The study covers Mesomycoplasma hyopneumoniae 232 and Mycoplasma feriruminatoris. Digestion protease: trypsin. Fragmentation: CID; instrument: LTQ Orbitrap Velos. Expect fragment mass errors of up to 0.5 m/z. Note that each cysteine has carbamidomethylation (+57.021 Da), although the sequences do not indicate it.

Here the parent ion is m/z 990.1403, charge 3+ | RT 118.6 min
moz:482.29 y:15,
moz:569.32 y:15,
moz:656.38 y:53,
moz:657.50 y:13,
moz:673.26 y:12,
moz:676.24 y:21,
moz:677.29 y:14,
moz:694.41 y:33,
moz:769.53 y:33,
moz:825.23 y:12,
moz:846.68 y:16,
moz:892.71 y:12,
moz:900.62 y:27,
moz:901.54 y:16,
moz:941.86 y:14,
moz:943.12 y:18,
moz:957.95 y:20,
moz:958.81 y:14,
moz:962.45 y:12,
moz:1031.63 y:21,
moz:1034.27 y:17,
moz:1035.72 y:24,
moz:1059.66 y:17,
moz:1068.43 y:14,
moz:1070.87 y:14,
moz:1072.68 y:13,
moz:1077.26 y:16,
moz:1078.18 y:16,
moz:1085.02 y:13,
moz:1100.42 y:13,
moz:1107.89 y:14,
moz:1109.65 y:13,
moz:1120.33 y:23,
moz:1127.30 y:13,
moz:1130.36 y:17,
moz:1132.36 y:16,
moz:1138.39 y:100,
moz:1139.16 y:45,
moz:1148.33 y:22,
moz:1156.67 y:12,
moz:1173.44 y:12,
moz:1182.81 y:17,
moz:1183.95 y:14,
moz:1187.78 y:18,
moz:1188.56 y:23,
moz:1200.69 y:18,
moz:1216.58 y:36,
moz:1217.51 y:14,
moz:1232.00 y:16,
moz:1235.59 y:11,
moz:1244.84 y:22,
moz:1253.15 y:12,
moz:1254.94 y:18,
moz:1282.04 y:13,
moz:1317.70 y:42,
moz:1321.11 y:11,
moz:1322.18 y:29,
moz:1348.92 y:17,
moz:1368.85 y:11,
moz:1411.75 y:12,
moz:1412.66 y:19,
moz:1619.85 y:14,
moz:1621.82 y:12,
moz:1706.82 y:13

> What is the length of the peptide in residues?
27 residues in total.

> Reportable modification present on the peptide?
Nope.

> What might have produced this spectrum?
1. FMQTSVPDIYAIGDITGQMMLSSTAYK (99%)

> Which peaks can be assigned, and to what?
* 482.29 = y4
* 569.32 = y5
* 656.38 = y6
* 657.50 = y6+i
* 694.41 = b6
* 769.53 = y7
* 900.62 = y8
* 901.54 = y8+i
* 1031.63 = y9
* 1138.39 = y21^2
* 1148.33 = b21-H2O^2
* 1187.78 = y22^2
* 1200.69 = b22^2
* 1216.58 = y11
* 1217.51 = y11+i
* 1282.04 = y24^2
* 1317.70 = y12

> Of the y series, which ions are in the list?
y4, y5, y6, y7, y8, y9, y11, y12, y21, y22 and y24.

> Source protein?
Dihydrolipoamide dehydrogenase (pdhD, Q5ZZX0, Mesomycoplasma hyopneumoniae), residues 285 to 311.

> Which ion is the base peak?
The peak at m/z 1138.39 is assigned to y21^2, which represents the last 21 residues (PDIYAIGDITGQMMLSSTAYK), charge 2+.

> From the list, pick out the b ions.
b6 and b22.